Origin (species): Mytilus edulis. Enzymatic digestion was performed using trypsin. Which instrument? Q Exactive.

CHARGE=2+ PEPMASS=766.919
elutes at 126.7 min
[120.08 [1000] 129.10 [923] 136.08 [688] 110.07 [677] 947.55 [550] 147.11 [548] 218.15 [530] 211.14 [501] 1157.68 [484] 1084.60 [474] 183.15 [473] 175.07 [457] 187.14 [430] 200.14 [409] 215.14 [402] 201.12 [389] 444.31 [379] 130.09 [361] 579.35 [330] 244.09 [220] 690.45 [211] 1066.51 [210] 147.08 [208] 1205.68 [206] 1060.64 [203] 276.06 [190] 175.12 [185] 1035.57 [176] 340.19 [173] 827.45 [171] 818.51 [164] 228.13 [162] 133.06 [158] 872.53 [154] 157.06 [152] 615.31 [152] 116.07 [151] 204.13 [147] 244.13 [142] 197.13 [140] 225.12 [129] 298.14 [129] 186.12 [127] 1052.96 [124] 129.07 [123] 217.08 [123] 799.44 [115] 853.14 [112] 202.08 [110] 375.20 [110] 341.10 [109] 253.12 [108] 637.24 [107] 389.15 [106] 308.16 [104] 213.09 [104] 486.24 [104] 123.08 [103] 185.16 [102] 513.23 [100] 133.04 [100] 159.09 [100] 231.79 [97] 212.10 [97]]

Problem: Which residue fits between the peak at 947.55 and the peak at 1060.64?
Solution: The residue mass of leucine or isoleucine (L/I) is 113.08, which matches the gap of 113.09.

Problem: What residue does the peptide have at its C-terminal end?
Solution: That is lysine (K).

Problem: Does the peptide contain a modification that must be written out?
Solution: No modification to report.

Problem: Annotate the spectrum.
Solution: 120.08 imm. F | 129.10 y1-18 | 130.09 y1-17 | 147.08 a2 | 147.11 y1 | 157.06 b2-18 | 175.07 b2 | 200.14 y2-18 | 201.12 y2-17 | 218.15 y2 | 244.09 b3-18 | 340.19 int PLE | 375.20 int QFV | 444.31 y4 | 579.35 y10^2 | 615.31 int PLEQF | 690.45 y6 | 818.51 y7 | 947.55 y8 | 1060.64 y9 | 1157.68 y10

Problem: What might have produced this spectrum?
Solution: SSSNPLEQFVLLAK
Chance of being right: 99%
Other contenders: n/a

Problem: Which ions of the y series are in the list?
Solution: y1, y2, y4, y6, y7, y8, y9 and y10.

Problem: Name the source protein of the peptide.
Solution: COPS7 (MEDL_60565, A0A8S3UTK1), residues 5 to 18.

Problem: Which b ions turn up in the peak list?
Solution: b2.